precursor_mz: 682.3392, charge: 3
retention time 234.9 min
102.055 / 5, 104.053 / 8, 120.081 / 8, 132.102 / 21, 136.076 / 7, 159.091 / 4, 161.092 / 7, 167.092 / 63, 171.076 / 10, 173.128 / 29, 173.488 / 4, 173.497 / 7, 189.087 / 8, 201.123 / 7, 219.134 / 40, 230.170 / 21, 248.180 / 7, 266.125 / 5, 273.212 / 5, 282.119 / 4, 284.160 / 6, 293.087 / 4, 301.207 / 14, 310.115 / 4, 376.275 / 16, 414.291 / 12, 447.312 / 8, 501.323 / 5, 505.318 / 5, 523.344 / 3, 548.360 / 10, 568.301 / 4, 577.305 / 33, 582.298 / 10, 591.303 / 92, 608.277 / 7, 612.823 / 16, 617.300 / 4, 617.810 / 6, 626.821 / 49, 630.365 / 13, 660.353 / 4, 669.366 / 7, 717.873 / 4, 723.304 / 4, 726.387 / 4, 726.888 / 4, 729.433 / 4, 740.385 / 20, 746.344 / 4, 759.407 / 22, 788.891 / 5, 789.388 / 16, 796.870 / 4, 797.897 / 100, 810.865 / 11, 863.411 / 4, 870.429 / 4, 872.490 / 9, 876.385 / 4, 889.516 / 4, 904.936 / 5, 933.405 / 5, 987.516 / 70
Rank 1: [+229.1629]-AISEELDH[+57.0215]ALNDMTSI (prob. 90%)
Error: -1.4 ppm
Matched intensity: 66%
Bond coverage: 14 of 15
Residues the ladder does not order: L10-N11
Peak annotations:
mz,ion
797.897,b12++
591.303,b8++
987.516,b7+
626.821,b9++
219.134,y2+
759.407,b5+
132.102,y1+
230.170,intact tag
740.385,b11++
789.388,b12-NH3++
301.207,b1+
630.365,b4+
414.291,b2+
582.298,b8-H2O++
171.076,TS-H2O internal
872.490,b6+
104.053,immonium M
189.087,TS internal
201.123,y2-H2O+
161.092,TS-CO internal
617.810,b9-H2O++
102.055,immonium E
501.323,b3+
273.212,a1+
788.891,b12-H2O++
904.936,b14-H2O++
266.125,H[+57.0215]A internal
863.411,b13++
310.115,DH[+57.0215] internal
282.119,DH[+57.0215]-CO internal

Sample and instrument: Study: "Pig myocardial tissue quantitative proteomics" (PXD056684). The sample is from Sus scrofa domesticus. The sample: strain: Large White; material: myocardial tissue. The protein sample was treated with trypsin for digestion. The spectra come from Orbitrap Fusion, and fragmentation was by HCD.